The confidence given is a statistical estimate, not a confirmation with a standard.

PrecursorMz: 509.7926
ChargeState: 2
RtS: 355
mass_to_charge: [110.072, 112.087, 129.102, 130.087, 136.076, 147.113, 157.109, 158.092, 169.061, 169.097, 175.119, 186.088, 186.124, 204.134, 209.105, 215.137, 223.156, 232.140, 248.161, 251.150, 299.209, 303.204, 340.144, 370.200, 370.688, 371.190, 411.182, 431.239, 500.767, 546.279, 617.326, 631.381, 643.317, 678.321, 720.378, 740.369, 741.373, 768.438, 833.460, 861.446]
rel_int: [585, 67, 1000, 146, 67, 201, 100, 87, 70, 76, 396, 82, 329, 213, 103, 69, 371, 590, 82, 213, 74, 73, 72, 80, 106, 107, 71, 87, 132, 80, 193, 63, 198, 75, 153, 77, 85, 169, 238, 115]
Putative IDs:
#1 GKIETELTK (0.98)
Modifications: none | Monoisotopic mass: 1017.5706 Da | Error: +0.0 ppm | Bond coverage: 4 of 8 | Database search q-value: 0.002 | Precursor neutral mass: 1017.571 Da | Order not shown by the fragments: G1-K2, E4-L7
Peak annotations: 129.102 -> y1-H2O+, 130.087 -> y1-NH3+, 147.113 -> y1+, 169.097 -> b2-NH3+, 186.124 -> b2+, 248.161 -> y2+, 299.209 -> b3+, 720.378 -> y6+, 833.460 -> y7+

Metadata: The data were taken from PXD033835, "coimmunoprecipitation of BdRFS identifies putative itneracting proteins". Sample species: Brachypodium distachyon. Experimental condition: material: leaf; health: healthy; extract: co-immunoprecipitation eluate, in-gel trypsin digest. The proteins underwent trypsin digestion. How were the spectra acquired? On Q Exactive HF, using HCD.